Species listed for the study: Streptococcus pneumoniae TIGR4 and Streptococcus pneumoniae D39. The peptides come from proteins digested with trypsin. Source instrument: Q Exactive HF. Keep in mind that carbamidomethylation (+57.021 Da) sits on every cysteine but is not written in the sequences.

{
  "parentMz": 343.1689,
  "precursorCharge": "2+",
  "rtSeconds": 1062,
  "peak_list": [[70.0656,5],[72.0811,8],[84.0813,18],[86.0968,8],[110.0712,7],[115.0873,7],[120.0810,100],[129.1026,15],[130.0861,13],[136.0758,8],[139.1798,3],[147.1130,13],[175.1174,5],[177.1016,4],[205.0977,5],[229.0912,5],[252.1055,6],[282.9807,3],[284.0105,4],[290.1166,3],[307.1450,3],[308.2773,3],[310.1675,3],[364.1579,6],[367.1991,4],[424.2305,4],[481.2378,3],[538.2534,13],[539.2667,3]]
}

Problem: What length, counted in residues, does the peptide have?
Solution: 7 residues in total.

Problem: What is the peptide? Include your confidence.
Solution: FGGGGYK (0.90)

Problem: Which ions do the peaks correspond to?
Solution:
K-NH3 immonium	84.0813
F immonium	120.0810
y1-H2O	129.1026
y1-NH3	130.0861
Y immonium	136.0758
y1	147.1130
a2	177.1016
b2	205.0977
GGGG internal	229.0912
y3	367.1991
y5	481.2378
y6	538.2534

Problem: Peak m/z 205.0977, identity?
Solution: It is b2 at m/z 205.0977: the first 2 residues (FG), charge 1+.

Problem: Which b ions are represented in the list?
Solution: b2.